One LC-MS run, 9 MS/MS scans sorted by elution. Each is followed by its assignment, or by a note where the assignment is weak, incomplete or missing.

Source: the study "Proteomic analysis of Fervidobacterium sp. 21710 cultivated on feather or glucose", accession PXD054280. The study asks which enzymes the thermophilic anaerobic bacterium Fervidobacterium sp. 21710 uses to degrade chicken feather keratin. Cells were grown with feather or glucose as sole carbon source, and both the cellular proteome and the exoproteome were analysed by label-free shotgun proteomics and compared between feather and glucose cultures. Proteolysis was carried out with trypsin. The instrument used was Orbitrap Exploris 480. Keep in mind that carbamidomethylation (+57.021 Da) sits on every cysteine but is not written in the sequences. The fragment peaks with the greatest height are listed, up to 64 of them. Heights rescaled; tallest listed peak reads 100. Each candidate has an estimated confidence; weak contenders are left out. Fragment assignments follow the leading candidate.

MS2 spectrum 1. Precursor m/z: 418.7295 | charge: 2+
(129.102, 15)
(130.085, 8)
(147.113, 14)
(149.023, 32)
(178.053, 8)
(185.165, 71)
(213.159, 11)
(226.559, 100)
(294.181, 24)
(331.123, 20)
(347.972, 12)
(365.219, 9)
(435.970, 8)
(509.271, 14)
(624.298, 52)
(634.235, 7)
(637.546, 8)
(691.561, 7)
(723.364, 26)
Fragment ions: 185.165: a2; 624.298: y6; 723.364: y7; 294.181: y2; 331.123: internal DSGA; 129.102: y1-18; 509.271: y5; 147.113: y1; 213.159: b2; 365.219: y3; 130.085: y1-17
Possible sequences: {"LVDSGAFK": "firm"}
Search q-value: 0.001 | Precursor neutral mass: 835.444 Da

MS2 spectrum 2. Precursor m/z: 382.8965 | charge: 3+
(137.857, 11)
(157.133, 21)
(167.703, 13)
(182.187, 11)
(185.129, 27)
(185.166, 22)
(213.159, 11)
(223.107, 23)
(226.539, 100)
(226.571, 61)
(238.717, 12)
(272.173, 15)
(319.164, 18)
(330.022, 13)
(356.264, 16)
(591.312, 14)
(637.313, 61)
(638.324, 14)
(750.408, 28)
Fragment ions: 637.313: y7; 750.408: y8; 185.129: b2; 157.133: a2; 319.164: y7(2+); 272.173: y2
Possible sequences: {"LAVLLGGGGHPR": "good"}
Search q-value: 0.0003 | Precursor neutral mass: 1145.668 Da

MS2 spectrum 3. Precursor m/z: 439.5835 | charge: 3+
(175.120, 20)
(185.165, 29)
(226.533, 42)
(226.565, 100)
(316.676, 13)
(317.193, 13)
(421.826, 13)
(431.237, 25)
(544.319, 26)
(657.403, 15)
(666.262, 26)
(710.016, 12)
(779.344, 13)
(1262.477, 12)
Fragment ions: 544.319: y5; 431.237: y4; 175.120: y1; 657.403: y6; 317.193: y3
Possible sequences: {"M(+15.99)KDGVIIINAAR": "good"}
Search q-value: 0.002 | Precursor neutral mass: 1315.729 Da

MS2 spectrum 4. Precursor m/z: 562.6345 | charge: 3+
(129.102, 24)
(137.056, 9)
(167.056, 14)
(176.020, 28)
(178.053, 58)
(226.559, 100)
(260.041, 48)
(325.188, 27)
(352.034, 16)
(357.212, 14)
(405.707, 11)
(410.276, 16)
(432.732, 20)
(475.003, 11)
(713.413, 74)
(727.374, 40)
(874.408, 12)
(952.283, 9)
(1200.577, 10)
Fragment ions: 713.413: y6; 727.374: b7; 325.188: internal PLN; 129.102: y1-18; 357.212: y6(2+); 874.408: b8
Possible sequences: {"KAENIGNM(+15.99)VPLNIEK": "tentative"}
Precursor neutral mass: 1684.882 Da

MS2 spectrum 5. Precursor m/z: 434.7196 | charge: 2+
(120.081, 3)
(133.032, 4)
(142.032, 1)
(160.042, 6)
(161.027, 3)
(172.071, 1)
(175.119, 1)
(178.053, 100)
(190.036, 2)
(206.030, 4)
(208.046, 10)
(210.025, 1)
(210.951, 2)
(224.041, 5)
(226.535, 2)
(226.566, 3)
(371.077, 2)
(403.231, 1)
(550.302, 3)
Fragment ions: 550.302: y4; 120.081: F immonium; 403.231: y3; 172.071: b2; 175.119: y1
Possible sequences: {"NGFFVER": "good"}
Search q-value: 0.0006 | Precursor neutral mass: 867.425 Da

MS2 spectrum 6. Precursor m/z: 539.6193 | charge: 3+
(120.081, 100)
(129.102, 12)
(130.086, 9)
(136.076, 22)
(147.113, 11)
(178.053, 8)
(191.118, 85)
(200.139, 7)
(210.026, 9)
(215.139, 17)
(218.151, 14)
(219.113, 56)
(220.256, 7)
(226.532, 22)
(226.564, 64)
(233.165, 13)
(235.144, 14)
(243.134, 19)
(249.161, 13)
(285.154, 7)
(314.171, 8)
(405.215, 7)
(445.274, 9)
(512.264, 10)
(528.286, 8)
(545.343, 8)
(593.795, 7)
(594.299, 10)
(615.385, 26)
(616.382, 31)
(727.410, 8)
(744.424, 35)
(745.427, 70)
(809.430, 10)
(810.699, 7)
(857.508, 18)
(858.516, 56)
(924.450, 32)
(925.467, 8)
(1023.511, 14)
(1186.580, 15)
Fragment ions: 120.081: F immonium; 924.450: y7; 136.076: Y immonium; 1186.580: b10; 1023.511: y8; 512.264: y8(2+); 809.430: y6; 594.299: y9(2+) 13C; 593.795: y9(2+); 405.215: y6(2+)
Possible sequences: {"FGIIYVDYNTQKR": "good"}
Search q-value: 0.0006 | Precursor neutral mass: 1615.836 Da

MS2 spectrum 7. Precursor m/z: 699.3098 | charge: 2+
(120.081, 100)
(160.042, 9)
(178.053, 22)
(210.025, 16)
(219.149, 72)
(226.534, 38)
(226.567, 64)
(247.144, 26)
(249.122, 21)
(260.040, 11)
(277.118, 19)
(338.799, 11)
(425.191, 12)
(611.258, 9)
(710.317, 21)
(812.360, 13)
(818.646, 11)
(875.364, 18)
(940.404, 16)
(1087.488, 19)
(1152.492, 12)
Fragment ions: 120.081: F immonium; 219.149: a2; 247.144: b2; 710.317: y6-64; 277.118: y2-17; 875.364: y7; 940.404: y8-64; 425.191: y3; 611.258: y5
Possible sequences: {"FVFETYADMM(+15.99)K": "tentative", "FVFETYADM(+15.99)MK": "tentative"}
Too few site-determining ions to place the modification firmly.
Precursor neutral mass: 1396.605 Da

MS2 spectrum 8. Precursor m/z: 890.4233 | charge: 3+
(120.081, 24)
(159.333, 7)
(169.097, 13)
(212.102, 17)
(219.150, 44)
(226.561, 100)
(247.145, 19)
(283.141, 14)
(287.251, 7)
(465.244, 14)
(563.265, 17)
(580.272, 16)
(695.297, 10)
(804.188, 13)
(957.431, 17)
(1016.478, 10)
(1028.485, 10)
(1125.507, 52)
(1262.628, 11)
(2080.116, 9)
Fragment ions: 1125.507: y11; 219.150: a2; 120.081: F immonium; 247.145: b2; 563.265: y11(2+); 212.102: internal PN; 957.431: y9; 580.272: y6; 283.141: internal PNA; 465.244: y5; 169.097: internal AP; 1028.485: y10; 695.297: y7
Possible sequences: {"FVVDGKDWVTDPNAPAYVDDGFGGK": "good"}
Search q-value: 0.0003 | Precursor neutral mass: 2668.248 Da

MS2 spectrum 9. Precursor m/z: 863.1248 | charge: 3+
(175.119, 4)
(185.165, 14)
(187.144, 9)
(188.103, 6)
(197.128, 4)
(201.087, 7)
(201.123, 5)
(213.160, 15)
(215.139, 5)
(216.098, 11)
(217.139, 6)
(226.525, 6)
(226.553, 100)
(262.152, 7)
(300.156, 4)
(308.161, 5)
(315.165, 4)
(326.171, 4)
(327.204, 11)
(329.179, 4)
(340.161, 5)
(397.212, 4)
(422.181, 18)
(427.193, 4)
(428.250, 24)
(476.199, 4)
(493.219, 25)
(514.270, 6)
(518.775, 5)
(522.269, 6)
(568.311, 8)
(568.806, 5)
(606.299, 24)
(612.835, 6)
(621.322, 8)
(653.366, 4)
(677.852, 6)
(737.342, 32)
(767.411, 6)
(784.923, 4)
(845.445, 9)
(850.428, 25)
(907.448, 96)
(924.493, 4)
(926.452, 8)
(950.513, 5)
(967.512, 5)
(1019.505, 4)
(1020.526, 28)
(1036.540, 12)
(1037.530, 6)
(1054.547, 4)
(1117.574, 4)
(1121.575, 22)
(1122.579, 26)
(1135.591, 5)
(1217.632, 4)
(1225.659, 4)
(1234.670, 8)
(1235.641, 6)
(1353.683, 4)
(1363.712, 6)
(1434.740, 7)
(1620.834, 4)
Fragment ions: 907.448: y8; 737.342: y6; 1020.526: y9; 1122.579: y22-17(2+); 493.219: y4; 850.428: y7; 606.299: y5; 428.250: b4; 1121.575: y10; 422.181: y3; 213.160: b2; 185.165: a2; 1036.540: b11-18; 327.204: b3; 216.098: internal NT; 187.144: internal LT-28; 1234.670: y11; 1434.740: y13; 262.152: y2; 201.087: internal AE; 767.411: b8; 188.103: internal NT-28; 1235.641: y24-18(2+); 1363.712: y12; 1037.530: b11-17; 215.139: internal LT; 201.123: internal SI; 340.161: internal PGAN; 1135.591: b12-18; 967.512: b10; 950.513: b10-17; 197.128: internal LT-18; 175.119: y1; 476.199: y4-17; 1620.834: y15; 427.193: internal PGANS; 1353.683: b14; 315.165: internal NSI; 300.156: internal VAE; 1054.547: b11; 329.179: internal INT; 653.366: b7; 1217.632: y11-17
Possible sequences: {"VINTPGANSISVAELTIGLMIACSR": "fair", "VLNTPGANSISVAELTIGLMIACSR": "speculative"}
I/L variants: identical fragment masses.
Precursor neutral mass: 2586.353 Da